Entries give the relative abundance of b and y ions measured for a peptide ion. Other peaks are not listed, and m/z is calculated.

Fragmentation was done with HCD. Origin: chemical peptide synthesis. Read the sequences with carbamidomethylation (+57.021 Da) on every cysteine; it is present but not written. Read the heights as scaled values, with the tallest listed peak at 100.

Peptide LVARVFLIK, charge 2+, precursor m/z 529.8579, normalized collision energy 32
147.113: 81 [y1]
213.160: 8 [b2]
260.197: 25 [y2]
343.721: 8 [b6(2+)]
373.281: 3 [y3]
400.263: 5 [b7(2+)]
440.298: 5 [b4]
473.316: 4 [y8(2+)]
539.366: 4 [b5]
686.435: 32 [b6]
799.519: 100 [b7]
846.556: 16 [y7]
912.603: 50 [b8]
945.624: 5 [y8]

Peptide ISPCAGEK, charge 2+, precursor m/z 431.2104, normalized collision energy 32
147.113: 28 [y1]
201.123: 34 [b2]
331.152: 96 [y6(2+)]
404.214: 17 [y4]
564.245: 32 [y5]
661.297: 100 [y6]
748.329: 42 [y7]

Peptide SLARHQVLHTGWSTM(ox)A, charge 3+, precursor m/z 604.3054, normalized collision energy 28
201.123: 5 [b2]
237.090: 90 [y2]
338.138: 14 [y3]
347.193: 27 [b6(2+)]
396.727: 32 [b7(2+)]
425.170: 3 [y4]
428.262: 3 [b4]
453.269: 15 [b8(2+)]
521.799: 37 [b9(2+)]
565.320: 13 [b5]
572.323: 26 [b10(2+)]
600.833: 58 [b11(2+)]
693.379: 11 [b6]
693.873: 100 [b12(2+)]
737.389: 58 [b13(2+)]
787.913: 42 [b14(2+)]
792.448: 24 [b7]
805.896: 8 [y14(2+)]
861.431: 9 [b15(2+)]
862.438: 4 [y15(2+)]
905.532: 37 [b8]
1042.590: 10 [b9]

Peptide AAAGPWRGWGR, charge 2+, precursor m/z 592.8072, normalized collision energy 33
143.081: 69 [b2]
175.119: 100 [y1]
214.119: 22 [b3]
232.140: 11 [y2]
271.140: 20 [b4]
409.214: 7 [y6(2+)]
418.220: 9 [y3]
457.741: 19 [y7(2+)]
475.241: 65 [y4]
486.252: 32 [y8(2+)]
505.751: 8 [b10(2+)]
521.770: 32 [y9(2+)]
554.272: 5 [b6]
557.289: 24 [y10(2+)]
710.373: 22 [b7]
767.395: 10 [b8]
914.474: 11 [y7]
953.474: 9 [b9]
1010.495: 45 [b10]

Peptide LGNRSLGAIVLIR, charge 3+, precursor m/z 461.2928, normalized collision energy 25
171.113: 2 [b2]
175.119: 5 [y1]
201.147: 1 [y3(2+)]
221.132: 1 [b4(2+)]
250.681: 8 [y4(2+)]
264.648: 1 [b5(2+)]
285.156: 1 [b3]
288.203: 15 [y2]
307.223: 8 [y5(2+)]
321.190: 1 [b6(2+)]
342.742: 1 [y6(2+)]
349.701: 1 [b7(2+)]
385.219: 13 [b8(2+)]
401.287: 63 [y3]
441.257: 1 [b4]
441.761: 8 [b9(2+)]
491.296: 3 [b10(2+)]
500.355: 100 [y4]
528.289: 5 [b5]
547.838: 1 [b11(2+)]
549.361: 1 [y10(2+)]
606.383: 13 [y11(2+)]
613.440: 24 [y5]
634.893: 50 [y12(2+)]
641.373: 9 [b6]
684.477: 5 [y6]
698.394: 11 [b7]
741.498: 15 [y7]
769.432: 68 [b8]
882.516: 21 [b9]
941.614: 1 [y9]
981.584: 2 [b10]
1094.668: 1 [b11]

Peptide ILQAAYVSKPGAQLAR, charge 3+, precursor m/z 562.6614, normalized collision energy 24
175.119: 3 [y1]
227.175: 28 [b2]
355.234: 18 [b3]
356.709: 6 [y7(2+)]
420.756: 5 [y8(2+)]
426.271: 5 [b4]
464.272: 9 [y9(2+)]
497.308: 5 [b5]
513.806: 18 [y10(2+)]
595.338: 34 [y11(2+)]
630.857: 39 [y12(2+)]
666.375: 71 [y13(2+)]
712.410: 23 [y7]
730.404: 100 [y14(2+)]
786.946: 23 [y15(2+)]
927.537: 4 [y9]

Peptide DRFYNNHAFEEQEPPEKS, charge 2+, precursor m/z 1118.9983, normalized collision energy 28
234.145: 5 [y2]
460.240: 5 [y4]
557.293: 100 [y5]
810.353: 4 [b6]
889.382: 12 [b14(2+)]
943.437: 5 [y8]
947.412: 6 [b7]
1002.430: 8 [b16(2+)]
1018.449: 9 [b8]
1061.485: 24 [y17(2+)]
1066.477: 29 [b17(2+)]
1072.479: 5 [y9]
1294.560: 9 [b10]
1680.704: 5 [b13]

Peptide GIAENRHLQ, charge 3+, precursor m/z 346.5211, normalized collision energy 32
147.076: 100 [y1]
171.113: 14 [b2]
242.150: 2 [b3]
260.160: 22 [y2]
334.185: 5 [y5(2+)]
389.701: 5 [b7(2+)]
397.219: 10 [y3]
398.707: 9 [y6(2+)]
434.225: 21 [y7(2+)]
553.320: 7 [y4]
667.363: 40 [y5]
778.395: 5 [b7]
796.406: 15 [y6]
867.443: 2 [y7]

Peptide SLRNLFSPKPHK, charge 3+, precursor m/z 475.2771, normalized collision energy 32
147.113: 34 [y1]
201.123: 4 [b2]
284.172: 16 [y2]
292.679: 9 [b5(2+)]
303.690: 20 [y5(2+)]
347.206: 10 [y6(2+)]
357.224: 5 [b3]
366.214: 4 [b6(2+)]
381.224: 80 [y3]
409.730: 11 [b7(2+)]
420.740: 2 [y7(2+)]
471.267: 37 [b4]
509.319: 12 [y4]
570.830: 7 [b10(2+)]
584.352: 100 [b5]
606.372: 49 [y5]
612.354: 2 [y10(2+)]
639.359: 57 [b11(2+)]
668.896: 2 [y11(2+)]
693.404: 40 [y6]
731.420: 41 [b6]
818.452: 31 [b7]
840.473: 7 [y7]
1043.600: 20 [b9]

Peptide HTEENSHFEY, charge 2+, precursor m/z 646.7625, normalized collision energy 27
182.081: 3 [y1]
239.114: 25 [b2]
306.125: 2 [b5(2+)]
311.124: 3 [y2]
368.156: 2 [b3]
418.170: 74 [b7(2+)]
458.192: 8 [y3]
491.704: 44 [b8(2+)]
497.199: 3 [b4]
556.226: 100 [b9(2+)]
578.233: 1 [y9(2+)]
595.251: 8 [y4]
611.242: 4 [b5]
682.283: 3 [y5]
698.274: 21 [b6]
796.326: 3 [y6]
835.333: 18 [b7]
925.369: 3 [y7]
982.401: 5 [b8]
1054.411: 12 [y8]
1111.444: 1 [b9]
1155.459: 15 [y9]

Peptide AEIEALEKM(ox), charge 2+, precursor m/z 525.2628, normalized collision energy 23
166.053: 35 [y1]
201.087: 93 [b2]
294.148: 22 [y2]
314.171: 43 [b3]
423.191: 31 [y3]
425.223: 82 [y7(2+)]
442.740: 2 [b8(2+)]
443.214: 27 [b4]
489.744: 5 [y8(2+)]
514.251: 25 [b5]
536.275: 44 [y4]
607.312: 81 [y5]
627.335: 17 [b6]
736.355: 100 [y6]
756.377: 20 [b7]
849.439: 97 [y7]
884.472: 15 [b8]
978.481: 2 [y8]

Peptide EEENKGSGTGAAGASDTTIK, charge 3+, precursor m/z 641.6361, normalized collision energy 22
259.092: 6 [b2]
432.227: 27 [y9(2+)]
496.256: 7 [y11(2+)]
530.731: 26 [b11(2+)]
566.249: 25 [b12(2+)]
577.319: 13 [y5]
594.760: 9 [b13(2+)]
664.351: 32 [y6]
735.388: 22 [y7]
792.410: 100 [y8]
832.908: 9 [y18(2+)]
863.447: 43 [y9]
991.505: 9 [y11]

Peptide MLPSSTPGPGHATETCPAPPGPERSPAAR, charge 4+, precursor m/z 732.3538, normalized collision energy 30
175.119: 3 [y1]
245.132: 15 [b2]
329.193: 2 [y6(2+)]
378.872: 4 [y11(3+)]
434.902: 3 [y13(3+)]
488.246: 2 [y14(3+)]
519.278: 3 [y10(2+)]
567.804: 19 [y11(2+)]
603.323: 3 [y12(2+)]
617.296: 1 [b6]
651.849: 63 [y13(2+)]
667.990: 2 [y19(3+)]
719.348: 10 [y21(3+)]
731.865: 13 [y14(2+)]
732.843: 24 [b15(2+)]
738.355: 7 [y22(3+)]
770.706: 100 [y23(3+)]
771.371: 73 [b8]
782.388: 13 [y15(2+)]
804.389: 12 [y24(3+)]
833.400: 13 [y25(3+)]
846.910: 7 [y16(2+)]
862.410: 15 [y26(3+)]
894.761: 75 [y27(3+)]
897.434: 14 [y17(2+)]
932.456: 2 [y28(3+)]
932.952: 10 [y18(2+)]
1001.482: 3 [y19(2+)]
1029.992: 1 [y20(2+)]
1078.519: 3 [y21(2+)]
1107.029: 2 [y22(2+)]
1155.556: 11 [y23(2+)]
1206.080: 2 [y24(2+)]

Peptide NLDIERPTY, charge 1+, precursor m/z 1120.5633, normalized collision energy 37
182.081: 2 [y1]
228.134: 100 [b2]
283.129: 16 [y2]
343.161: 88 [b3]
380.182: 47 [y3]
456.245: 13 [b4]
536.283: 31 [y4]
585.288: 6 [b5]
665.325: 7 [y5]
741.389: 36 [b6]
778.409: 79 [y6]
838.442: 1 [b7]
893.436: 6 [y7]
939.489: 4 [b8]
1006.520: 2 [y8]